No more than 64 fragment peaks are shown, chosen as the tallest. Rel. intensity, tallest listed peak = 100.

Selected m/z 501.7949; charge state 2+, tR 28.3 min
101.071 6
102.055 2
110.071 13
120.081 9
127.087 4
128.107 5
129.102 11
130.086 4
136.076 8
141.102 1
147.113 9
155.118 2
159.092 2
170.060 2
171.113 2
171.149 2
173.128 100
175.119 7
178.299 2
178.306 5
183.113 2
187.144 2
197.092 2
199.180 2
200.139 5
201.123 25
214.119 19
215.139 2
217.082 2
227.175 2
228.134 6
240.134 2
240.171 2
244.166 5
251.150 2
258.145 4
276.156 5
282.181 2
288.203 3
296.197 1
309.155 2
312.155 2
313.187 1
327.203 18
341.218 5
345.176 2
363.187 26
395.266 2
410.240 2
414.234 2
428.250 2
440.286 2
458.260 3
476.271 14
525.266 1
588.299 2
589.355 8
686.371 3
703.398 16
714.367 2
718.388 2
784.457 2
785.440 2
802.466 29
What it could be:
1. TVVNLLSEK - 99%
Chemical formula: C44H79N11O15
Precursor mass error: -0.5 ppm
Intensity explained: 76%
Cleavages seen: 7 of 8
Protein: Laminin subunit beta-1 (O3P69_007682, A0AAW0UY27)
Position in protein: 2059-2067
Organism: Scylla paramamosain
Precursor neutral mass: 1001.575 Da
Cleavage: one end was not made by the enzyme
Annotation:
Imm-E: 102.055
y1-H2O+: 129.102
y1-NH3+: 130.086
y1+: 147.113
a2+: 173.128
b2-H2O+: 183.113
int(LL-CO): 199.180
int(NL-CO): 200.139
b2+: 201.123
int(VN): 214.119
int(SE): 217.082
int(LL): 227.175
int(NL): 228.134
y2-H2O+: 258.145
y2+: 276.156
b3-H2O+: 282.181
int(VVN): 313.187
int(VNL): 327.203
int(NLL): 341.218
y3-H2O+: 345.176
y3+: 363.187
b4+: 414.234
int(NLLS): 428.250
int(VNLL): 440.286
y4-H2O+: 458.260
y4+: 476.271
y5+: 589.355
y6-NH3+: 686.371
y6+: 703.398
y7-H2O+: 784.457
y7-NH3+: 785.440
y7+: 802.466

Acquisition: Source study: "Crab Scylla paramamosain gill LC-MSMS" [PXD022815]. The sample analysed here came from Scylla paramamosain. The proteins had been digested by trypsin. The fragmentation method was HCD, and the measurements were made on Orbitrap Fusion Lumos.